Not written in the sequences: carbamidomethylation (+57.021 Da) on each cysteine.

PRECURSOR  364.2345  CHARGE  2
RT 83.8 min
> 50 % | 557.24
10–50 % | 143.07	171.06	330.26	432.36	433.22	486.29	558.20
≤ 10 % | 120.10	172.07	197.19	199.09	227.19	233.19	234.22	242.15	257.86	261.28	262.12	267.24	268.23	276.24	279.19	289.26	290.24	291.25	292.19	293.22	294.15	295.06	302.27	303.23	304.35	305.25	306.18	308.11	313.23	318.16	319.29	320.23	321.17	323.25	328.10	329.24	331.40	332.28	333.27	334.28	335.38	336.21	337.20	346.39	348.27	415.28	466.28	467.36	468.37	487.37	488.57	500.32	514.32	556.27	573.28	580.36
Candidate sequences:
- GLAAFLK[Label:13C(6)15N(2)] (0.99)
Modifications: a heavy SILAC label on K7
Formula: C29[13C]6H58N6[15N]2O8
Intensity explained: 51%
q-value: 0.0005
Protein match: Splicing factor 3B subunit 1 (SF3B1, O75533)
Position in protein: 742-748
Protein's organism: Homo sapiens
Residues the ladder does not order: G1-L2, L6-K7
Assignments: [(120.10, "Imm-F"), (143.07, "a2"), (171.06, "b2"), (242.15, "b3"), (268.23, "y2"), (295.06, "b4-18"), (313.23, "b4"), (415.28, "y3"), (486.29, "y4"), (487.37, "y4 iso1"), (557.24, "y5"), (558.20, "y5 iso1")]

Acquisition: The sample was obtained from Homo sapiens. Experimental condition: strain: RPE-1; material: cell lysate; extract: GFP nanotrap immunoprecipitation; silac channels: GFP (light), GFP-SNX3 (medium), GFP-SNX12 (heavy). The peptides come from proteins digested with trypsin. Mass spectrometer LTQ Orbitrap Velos, fragmentation CID. Fragments were measured at unit resolution, so match them within 0.5 m/z.